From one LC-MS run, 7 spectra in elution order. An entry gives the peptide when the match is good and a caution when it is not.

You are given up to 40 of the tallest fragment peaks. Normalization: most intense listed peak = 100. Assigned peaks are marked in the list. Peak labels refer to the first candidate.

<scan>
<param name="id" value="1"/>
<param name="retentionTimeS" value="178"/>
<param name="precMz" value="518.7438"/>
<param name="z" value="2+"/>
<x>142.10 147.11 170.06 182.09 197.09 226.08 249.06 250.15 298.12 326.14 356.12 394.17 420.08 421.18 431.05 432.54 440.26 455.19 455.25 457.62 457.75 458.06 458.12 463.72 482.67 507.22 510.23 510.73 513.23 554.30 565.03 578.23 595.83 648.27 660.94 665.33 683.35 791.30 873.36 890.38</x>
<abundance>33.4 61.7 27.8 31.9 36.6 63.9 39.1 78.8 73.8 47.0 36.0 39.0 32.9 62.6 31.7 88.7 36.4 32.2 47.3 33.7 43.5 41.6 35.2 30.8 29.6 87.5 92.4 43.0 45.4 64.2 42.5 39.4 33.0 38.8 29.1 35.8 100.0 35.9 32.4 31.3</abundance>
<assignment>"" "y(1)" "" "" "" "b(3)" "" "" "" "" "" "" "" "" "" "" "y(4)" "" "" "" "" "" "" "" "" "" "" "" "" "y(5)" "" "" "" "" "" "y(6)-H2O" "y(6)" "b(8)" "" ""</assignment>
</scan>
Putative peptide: AN[Ammonia-loss]GQENGHVK (weak, 60%); or ANGQ[Ammonia-loss]ENGHVK (very weak, 10%)
Localization is not certain.
Measured neutral mass: 1035.473 Da

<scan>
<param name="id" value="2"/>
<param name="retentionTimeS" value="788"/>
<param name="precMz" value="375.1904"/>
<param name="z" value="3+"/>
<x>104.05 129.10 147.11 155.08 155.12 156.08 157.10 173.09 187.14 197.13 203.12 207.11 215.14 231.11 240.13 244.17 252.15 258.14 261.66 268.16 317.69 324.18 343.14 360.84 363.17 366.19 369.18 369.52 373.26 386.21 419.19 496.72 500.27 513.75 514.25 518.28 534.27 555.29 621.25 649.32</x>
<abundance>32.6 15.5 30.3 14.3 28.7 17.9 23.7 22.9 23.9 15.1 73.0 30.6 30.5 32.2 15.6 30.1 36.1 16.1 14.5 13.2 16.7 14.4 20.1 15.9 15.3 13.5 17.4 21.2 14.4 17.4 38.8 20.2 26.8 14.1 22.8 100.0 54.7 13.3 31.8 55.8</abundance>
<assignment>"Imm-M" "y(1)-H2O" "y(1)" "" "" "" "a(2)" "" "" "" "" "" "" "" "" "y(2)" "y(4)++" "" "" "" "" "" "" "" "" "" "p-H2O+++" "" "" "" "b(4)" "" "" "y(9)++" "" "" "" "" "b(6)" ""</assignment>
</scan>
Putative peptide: PSFSSDMKPK (moderate, 75%)
Measured neutral mass: 1122.549 Da

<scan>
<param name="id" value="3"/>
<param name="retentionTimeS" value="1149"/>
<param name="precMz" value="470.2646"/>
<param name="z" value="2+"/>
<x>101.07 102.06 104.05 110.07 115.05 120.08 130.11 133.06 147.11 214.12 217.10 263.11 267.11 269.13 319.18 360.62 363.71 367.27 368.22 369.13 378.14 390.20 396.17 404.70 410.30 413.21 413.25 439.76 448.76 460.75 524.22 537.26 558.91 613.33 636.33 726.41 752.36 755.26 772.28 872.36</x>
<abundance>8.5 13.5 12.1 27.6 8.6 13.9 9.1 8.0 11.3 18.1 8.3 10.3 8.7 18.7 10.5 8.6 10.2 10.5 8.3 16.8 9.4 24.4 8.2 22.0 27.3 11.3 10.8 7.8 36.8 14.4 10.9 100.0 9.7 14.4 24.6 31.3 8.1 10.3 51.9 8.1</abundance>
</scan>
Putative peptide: unknown
Measured neutral mass: 938.515 Da

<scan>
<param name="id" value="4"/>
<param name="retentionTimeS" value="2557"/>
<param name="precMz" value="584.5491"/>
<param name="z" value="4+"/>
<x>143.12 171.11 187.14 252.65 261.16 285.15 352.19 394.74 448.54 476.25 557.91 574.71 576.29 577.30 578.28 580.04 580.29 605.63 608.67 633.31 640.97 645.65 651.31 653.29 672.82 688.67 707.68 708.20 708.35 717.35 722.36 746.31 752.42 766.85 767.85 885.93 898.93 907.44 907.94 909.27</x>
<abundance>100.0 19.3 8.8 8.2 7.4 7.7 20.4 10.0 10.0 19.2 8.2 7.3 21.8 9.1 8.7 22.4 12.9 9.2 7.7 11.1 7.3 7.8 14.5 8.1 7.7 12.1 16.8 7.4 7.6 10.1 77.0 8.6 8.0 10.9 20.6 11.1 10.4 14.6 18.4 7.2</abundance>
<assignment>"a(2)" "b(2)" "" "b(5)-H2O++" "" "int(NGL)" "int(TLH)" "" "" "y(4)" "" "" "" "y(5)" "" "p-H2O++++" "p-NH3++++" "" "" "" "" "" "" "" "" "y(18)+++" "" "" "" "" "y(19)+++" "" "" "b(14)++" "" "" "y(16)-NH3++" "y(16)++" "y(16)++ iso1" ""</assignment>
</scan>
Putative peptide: GITLHPELFSIDNGLLTPTMK with a potassium ion in place of a proton (+37.956 Da); the site is not settled (weak, 40%)
Measured neutral mass: 2334.167 Da

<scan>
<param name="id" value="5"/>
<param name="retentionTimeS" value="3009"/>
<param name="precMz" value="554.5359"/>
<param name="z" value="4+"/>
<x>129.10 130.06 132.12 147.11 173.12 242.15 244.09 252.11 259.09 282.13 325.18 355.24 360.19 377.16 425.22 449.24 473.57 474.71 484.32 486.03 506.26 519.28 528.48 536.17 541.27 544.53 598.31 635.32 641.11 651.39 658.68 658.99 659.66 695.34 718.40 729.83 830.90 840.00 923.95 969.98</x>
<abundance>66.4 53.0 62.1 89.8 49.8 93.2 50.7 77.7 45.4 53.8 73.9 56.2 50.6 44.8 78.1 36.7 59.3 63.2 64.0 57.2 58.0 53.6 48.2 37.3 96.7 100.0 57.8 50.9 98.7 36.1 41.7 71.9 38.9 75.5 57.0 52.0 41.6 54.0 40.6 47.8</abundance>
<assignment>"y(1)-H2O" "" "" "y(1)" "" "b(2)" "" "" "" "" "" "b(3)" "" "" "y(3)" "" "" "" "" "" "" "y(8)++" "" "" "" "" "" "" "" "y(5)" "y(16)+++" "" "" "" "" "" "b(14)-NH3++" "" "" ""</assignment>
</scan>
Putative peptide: LQLETEIEALKEELLFMK plus a calcium ion in place of two protons (+37.947 Da), site not determined (weak, 40%)
Measured neutral mass: 2214.114 Da

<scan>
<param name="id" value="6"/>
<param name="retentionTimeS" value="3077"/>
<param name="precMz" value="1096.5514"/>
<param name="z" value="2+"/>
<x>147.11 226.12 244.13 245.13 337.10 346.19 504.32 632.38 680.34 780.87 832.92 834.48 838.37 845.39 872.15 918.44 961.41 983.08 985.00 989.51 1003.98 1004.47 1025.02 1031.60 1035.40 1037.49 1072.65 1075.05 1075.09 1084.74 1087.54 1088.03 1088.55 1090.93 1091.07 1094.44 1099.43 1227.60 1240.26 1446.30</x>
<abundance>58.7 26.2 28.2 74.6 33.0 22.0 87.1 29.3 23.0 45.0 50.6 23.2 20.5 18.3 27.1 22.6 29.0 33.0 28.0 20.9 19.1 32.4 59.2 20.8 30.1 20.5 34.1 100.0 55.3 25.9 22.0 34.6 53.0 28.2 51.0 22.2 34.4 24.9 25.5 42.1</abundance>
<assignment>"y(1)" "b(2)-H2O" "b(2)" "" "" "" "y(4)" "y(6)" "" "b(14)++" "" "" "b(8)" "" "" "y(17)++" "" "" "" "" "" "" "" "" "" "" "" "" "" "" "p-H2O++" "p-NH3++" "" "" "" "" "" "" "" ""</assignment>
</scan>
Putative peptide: [Carbamyl]-TVIGDHGDELFSVFGAPFLK (very weak, 35%)
Measured neutral mass: 2191.088 Da

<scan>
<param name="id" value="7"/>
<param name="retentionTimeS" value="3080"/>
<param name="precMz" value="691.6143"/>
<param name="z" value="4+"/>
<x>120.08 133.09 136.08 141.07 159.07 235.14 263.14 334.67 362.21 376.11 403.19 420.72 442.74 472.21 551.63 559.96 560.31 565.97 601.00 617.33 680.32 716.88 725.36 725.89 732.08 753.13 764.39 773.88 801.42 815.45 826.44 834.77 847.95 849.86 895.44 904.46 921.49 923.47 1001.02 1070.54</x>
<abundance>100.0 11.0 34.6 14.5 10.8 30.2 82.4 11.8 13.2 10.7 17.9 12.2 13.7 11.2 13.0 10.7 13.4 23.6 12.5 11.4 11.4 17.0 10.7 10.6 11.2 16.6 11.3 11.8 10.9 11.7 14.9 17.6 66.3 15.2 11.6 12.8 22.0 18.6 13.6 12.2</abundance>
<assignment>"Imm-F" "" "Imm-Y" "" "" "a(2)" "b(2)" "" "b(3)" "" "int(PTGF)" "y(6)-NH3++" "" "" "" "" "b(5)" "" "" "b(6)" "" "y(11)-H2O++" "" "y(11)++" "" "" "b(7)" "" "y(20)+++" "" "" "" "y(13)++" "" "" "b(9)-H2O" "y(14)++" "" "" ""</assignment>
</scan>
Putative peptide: VYVPTGFSAFPFELLHTPEK[Carbamyl]WVR (very weak, 35%)
Measured neutral mass: 2762.428 Da

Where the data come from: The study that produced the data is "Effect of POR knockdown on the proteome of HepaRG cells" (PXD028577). Source species: Homo sapiens. Proteomic effects of CRISPR/Cas9-mediated POR knockdown in the human hepatic cell line HepaRG were studied. Two independent POR knockdown lines were compared with a vector control line using label-free LC-MS/MS, with three biological replicates each. Experimental condition: strain: HepaRG; material: differentiated HepaRG cells; genotype: vector control. The protease here was trypsin. The instrument was 6550 iFunnel Q-TOF LC/MS.